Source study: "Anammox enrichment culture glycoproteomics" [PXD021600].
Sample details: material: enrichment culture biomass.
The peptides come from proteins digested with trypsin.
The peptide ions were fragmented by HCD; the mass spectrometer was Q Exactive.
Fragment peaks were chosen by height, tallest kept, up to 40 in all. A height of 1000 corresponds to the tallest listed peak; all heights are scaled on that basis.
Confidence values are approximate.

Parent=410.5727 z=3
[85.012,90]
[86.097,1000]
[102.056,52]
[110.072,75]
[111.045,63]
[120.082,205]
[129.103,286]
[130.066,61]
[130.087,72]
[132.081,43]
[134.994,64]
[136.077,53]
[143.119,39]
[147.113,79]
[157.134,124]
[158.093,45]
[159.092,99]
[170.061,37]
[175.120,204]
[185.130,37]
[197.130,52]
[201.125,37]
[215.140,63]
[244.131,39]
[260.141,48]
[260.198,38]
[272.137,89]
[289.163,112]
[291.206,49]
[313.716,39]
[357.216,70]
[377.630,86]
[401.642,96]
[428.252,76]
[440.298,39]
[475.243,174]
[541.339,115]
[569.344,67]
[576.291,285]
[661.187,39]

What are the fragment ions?
* 86.097 = Imm-L/I
* 157.134 = a2
* 158.093 = y1-NH3
* 159.092 = Imm-W
* 175.120 = y1
* 185.130 = b2
* 197.130 = int IT-H2O
* 215.140 = int IT
* 244.131 = int KD
* 272.137 = y2-NH3
* 289.163 = y2
* 357.216 = int LKD
* 428.252 = b4
* 475.243 = y3
* 541.339 = b5
* 576.291 = y4

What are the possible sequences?
ALKDLITWNR
Estimated probability: 99%

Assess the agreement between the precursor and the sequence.
A theoretical m/z of 410.5715 puts the error at +2.8 ppm.